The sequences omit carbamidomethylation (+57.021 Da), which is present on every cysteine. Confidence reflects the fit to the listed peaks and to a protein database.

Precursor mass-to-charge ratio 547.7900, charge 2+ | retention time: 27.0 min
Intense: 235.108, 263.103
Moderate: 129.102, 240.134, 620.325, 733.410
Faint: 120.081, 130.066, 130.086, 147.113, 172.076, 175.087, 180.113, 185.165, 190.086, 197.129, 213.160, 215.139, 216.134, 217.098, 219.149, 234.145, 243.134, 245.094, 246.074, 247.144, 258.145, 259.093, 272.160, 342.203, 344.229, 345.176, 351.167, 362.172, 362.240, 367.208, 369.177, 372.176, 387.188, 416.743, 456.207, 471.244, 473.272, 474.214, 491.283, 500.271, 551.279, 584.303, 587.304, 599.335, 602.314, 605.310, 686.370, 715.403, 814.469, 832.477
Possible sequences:
* DFVLEEKSK, probability 99%
Modified residues: none
Molecular formula: C49H79N11O17
Share of listed intensity explained: 92%
Observed mass: 1093.565 Da
Order not shown by the fragments: D1-F2
Interpreted peaks: 235.108 = a2, 263.103 = b2, 733.410 = y6, 129.102 = y1-H2O, 620.325 = y5, 240.134 = int EK-H2O, 832.477 = y7, 491.283 = y4, 120.081 = imm F, 362.240 = y3, 234.145 = y2, 362.172 = b3, 243.134 = int LE, 185.165 = int VL-CO, 602.314 = y5-H2O, 258.145 = int EK, 372.176 = int LEE, 213.160 = int VL, 473.272 = y4-H2O, 219.149 = int FV-CO, 216.134 = y2-H2O, 344.229 = y3-H2O, 500.271 = int LEEK, 369.177 = int EEK-H2O, 342.203 = int VLE, 715.403 = y6-H2O, 147.113 = y1, 215.139 = int LE-CO, 259.093 = int EE, 387.188 = int EEK, 471.244 = int VLEE, 345.176 = int EKS, 367.208 = y6 2+, 247.144 = int FV, 130.086 = y1-NH3, 416.743 = y7 2+, 814.469 = y7-H2O, 245.094 = b2-H2O

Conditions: Sample conditions: run type: standard. Dissociation method: HCD. The sample consists of synthetic peptides.